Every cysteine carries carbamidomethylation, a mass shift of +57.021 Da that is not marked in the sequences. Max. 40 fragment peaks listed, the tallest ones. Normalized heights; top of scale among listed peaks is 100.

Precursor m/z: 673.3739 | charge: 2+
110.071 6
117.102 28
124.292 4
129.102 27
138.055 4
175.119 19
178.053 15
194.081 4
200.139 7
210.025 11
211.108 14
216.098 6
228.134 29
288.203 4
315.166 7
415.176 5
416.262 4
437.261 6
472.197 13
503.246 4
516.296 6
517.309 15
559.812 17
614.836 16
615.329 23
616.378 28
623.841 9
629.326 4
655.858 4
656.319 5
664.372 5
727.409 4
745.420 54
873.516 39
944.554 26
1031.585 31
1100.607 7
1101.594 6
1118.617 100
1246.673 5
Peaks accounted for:
175.119: y1 +R
288.203: y2 +L
416.262: y3 +Q
517.309: y4 +T
616.378: y5 +V
745.420: y6 +E
873.516: y7 +K
437.261: y7++
944.554: y8 +A
1031.585: y9 +S
516.296: y9++
1118.617: y10 +S
559.812: y10++
1246.673: y11 +Q
623.841: y11++
228.134: b2 +VQ
315.166: b3 +S
727.409: y6-H2O
1100.607: y10-H2O
1101.594: y10-NH3
614.836: y11-H2O++
615.329: y11-NH3++
211.108: b2-NH3
200.139: a2
664.372: precursor-H2O++
216.098: internal QS
Peptide: VQSSAKEVTQLR
Est. probability: 99%
Mods: none; Chemical formula: C56H100N18O20; Cleavages seen: 11 of 11; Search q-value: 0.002; Observed mass: 1344.733 Da; Cleavage: one end was not made by the enzyme

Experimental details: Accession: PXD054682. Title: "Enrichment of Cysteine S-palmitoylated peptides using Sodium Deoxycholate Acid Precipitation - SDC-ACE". Species in the dataset: Acyrthosiphon pisum and Mus musculus. Conditions of this sample: material: tissue membrane protein fraction (pooled TMT mix of six tissues); tmt channels: kidney, heart, brain, liver, brown adipose tissue, white adipose tissue (2 replicates each), tissue mixture; extract: SDC-ACE enriched de-palmitoylated peptides; method: TMTpro labelling, high pH RP fractionation, Orbitrap Exploris 480, HCD; fraction: high pH fraction 03. The digesting enzyme was trypsin. Note that fragmentation was by HCD.